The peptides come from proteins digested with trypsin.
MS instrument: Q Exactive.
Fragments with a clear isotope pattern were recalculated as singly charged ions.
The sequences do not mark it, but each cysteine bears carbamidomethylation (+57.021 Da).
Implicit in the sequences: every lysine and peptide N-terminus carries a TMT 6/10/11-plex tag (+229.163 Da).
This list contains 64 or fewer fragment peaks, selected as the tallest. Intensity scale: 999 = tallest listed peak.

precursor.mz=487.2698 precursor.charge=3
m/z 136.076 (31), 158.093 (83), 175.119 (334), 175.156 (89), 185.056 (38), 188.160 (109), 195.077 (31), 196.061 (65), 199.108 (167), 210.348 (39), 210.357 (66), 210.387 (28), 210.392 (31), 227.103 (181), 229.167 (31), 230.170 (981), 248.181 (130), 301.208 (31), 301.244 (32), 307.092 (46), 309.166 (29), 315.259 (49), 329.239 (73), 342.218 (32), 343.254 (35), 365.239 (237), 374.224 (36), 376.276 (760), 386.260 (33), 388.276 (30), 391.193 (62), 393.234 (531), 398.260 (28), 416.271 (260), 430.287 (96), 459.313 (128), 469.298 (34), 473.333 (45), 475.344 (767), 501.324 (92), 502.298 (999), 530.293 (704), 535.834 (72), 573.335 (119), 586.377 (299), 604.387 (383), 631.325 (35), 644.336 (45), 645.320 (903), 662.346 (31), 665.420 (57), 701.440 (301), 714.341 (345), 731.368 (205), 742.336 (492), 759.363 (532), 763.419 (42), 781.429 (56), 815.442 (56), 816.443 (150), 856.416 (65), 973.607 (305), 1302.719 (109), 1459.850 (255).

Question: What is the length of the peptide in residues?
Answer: The peptide has 8 residues.

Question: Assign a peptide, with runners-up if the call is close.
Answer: {"YHDNPEVK": "99%"}

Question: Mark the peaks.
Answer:
136.076: Imm-Y
199.108: PE-CO internal
227.103: PE internal
230.170: tag ion
342.218: y4-H2O^2
365.239: a1
376.276: y1
393.234: b1
475.344: y2
502.298: a2
530.293: b2
586.377: y3-H2O
604.387: y3
645.320: b3
701.440: y4
731.368: a4
742.336: b4-NH3
759.363: b4
856.416: b5

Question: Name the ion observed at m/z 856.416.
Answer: The annotation at m/z 856.416 is b5, which stands for the first 5 residues (YHDNP), charge 1+.